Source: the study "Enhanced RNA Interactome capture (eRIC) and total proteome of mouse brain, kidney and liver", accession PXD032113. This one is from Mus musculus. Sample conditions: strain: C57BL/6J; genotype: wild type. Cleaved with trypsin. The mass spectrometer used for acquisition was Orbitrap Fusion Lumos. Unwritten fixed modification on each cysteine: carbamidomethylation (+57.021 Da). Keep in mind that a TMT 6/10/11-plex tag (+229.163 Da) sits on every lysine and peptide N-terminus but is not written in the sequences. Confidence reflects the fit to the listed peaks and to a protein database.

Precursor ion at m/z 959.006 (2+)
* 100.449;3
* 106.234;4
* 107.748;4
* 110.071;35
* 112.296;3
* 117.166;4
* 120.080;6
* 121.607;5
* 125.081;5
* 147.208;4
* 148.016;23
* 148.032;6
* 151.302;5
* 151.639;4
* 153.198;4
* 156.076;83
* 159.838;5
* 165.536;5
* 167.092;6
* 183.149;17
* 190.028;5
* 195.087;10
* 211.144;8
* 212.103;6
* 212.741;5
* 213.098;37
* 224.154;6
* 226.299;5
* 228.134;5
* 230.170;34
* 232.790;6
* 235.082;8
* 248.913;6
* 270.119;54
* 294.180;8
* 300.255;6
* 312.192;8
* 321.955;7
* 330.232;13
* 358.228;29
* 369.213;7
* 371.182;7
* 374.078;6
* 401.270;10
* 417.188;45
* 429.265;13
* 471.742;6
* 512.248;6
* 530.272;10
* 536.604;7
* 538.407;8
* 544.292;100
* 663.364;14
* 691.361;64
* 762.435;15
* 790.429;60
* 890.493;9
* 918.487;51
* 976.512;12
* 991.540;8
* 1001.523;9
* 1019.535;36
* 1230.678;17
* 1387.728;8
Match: QADFVQTPITGIFGGH
Estimated probability: 99%
Lower-ranked matches: none found
Modified residues: only the fixed ones | Chemical formula: C85[13C]4H134N21[15N]O25 | Calculated mass: 1915.9995 Da | Intensity explained: 78% | Protein match: Ubiquitin carboxyl-terminal hydrolase 10 (Usp10, P52479) | Protein positions: 588-603 | Taxon: Mus musculus | Measured neutral mass: 1915.997 Da | Order not shown by the fragments: P8-G11
Fragment annotation: 110.071 -> Imm-H; 120.080 -> Imm-F; 156.076 -> y1; 183.149 -> int PI-CO; 195.087 -> y2-H2O; 211.144 -> int PI; 213.098 -> y2; 228.134 -> int VQ; 230.170 -> intact tag; 270.119 -> y3; 294.180 -> int TPI-H2O; 312.192 -> int TPI; 330.232 -> a1; 358.228 -> b1; 369.213 -> int PITG; 401.270 -> a2; 417.188 -> y4; 429.265 -> b2; 530.272 -> y5; 544.292 -> b3; 663.364 -> a4; 691.361 -> b4; 762.435 -> a5; 790.429 -> b5; 890.493 -> a6; 918.487 -> b6; 991.540 -> a7; 1001.523 -> b7-H2O; 1019.535 -> b7; 1387.728 -> b11